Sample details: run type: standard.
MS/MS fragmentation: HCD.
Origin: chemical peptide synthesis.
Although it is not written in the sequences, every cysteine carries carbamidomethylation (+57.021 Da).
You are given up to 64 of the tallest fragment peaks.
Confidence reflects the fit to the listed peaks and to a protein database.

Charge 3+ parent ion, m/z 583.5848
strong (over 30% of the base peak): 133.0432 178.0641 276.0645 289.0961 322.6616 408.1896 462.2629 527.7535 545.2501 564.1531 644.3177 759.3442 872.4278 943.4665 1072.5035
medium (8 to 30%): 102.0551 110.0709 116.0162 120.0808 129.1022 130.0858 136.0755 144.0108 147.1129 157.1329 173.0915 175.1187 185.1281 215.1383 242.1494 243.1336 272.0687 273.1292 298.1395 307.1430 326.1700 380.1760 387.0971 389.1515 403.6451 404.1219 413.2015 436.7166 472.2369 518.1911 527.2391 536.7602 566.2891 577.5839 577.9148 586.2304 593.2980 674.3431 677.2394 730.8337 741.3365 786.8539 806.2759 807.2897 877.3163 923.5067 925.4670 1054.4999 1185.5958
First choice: CQDCLEALDVHTCK - near certain
Mods: only the fixed ones
Precursor mass error: -0.1 ppm
Bonds covered: 12 of 13
Measured neutral mass: 1747.733 Da
Annotated peaks: 147.1129 y(1) | 307.1430 y(2) | 408.1896 y(3) | 545.2501 y(4) | 273.1292 y(4)(2+) | 644.3177 y(5) | 322.6616 y(5)(2+) | 759.3442 y(6) | 380.1760 y(6)(2+) | 872.4278 y(7) | 436.7166 y(7)(2+) | 943.4665 y(8) | 472.2369 y(8)(2+) | 1072.5035 y(9) | 536.7602 y(9)(2+) | 1185.5958 y(10) | 593.2980 y(10)(2+) | 730.8337 y(12)(2+) | 289.0961 b(2) | 404.1219 b(3) | 564.1531 b(4) | 677.2394 b(5) | 806.2759 b(6) | 877.3163 b(7) | 129.1022 y(1)-18 | 130.0858 y(1)-17 | 527.2391 y(4)-18 | 741.3365 y(6)-18 | 925.4670 y(8)-18 | 1054.4999 y(9)-18 | 527.7535 y(9)-18(2+) | 272.0687 b(2)-17 | 387.0971 b(3)-17 | 133.0432 a(1) | 577.5839 precursor-18(3+) | 577.9148 precursor-17(3+) | 157.1329 internal AL-28 | 185.1281 internal AL | 215.1383 internal LE-28 | 243.1336 internal LE | 276.0645 internal DC | 389.1515 internal DCL | 518.1911 internal DCLE | 102.0551 Imm-E | 110.0709 Imm-H